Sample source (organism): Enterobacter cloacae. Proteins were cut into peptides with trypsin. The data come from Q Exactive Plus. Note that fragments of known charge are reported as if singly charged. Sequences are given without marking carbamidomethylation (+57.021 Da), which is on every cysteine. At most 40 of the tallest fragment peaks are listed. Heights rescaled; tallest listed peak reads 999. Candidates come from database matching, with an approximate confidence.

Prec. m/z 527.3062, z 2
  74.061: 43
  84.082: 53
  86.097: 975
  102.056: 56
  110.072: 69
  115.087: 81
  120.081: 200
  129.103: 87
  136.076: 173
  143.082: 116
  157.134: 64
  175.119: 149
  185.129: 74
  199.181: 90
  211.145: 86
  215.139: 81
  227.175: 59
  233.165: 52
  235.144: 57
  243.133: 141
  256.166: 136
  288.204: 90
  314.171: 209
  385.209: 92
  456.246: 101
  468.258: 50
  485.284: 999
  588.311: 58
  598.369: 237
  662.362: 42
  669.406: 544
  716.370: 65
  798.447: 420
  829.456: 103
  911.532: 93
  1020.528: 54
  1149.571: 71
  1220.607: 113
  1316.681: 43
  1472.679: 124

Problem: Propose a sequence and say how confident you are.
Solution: AALEALPGVGR - almost certain, 99%

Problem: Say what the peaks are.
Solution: imm(L/I) (86.097) | imm(E) (102.056) | a2 (115.087) | b2 (143.082) | AL-CO internal (157.134) | y1 (175.119) | AL internal (185.129) | LP internal (211.145) | LE-CO internal (215.139) | LE internal (243.133) | b3 (256.166) | ALE internal (314.171) | b4 (385.209) | b5 (456.246) | y5-NH3 (468.258) | y5 (485.284) | y6 (598.369) | y7 (669.406) | y8 (798.447) | y9 (911.532)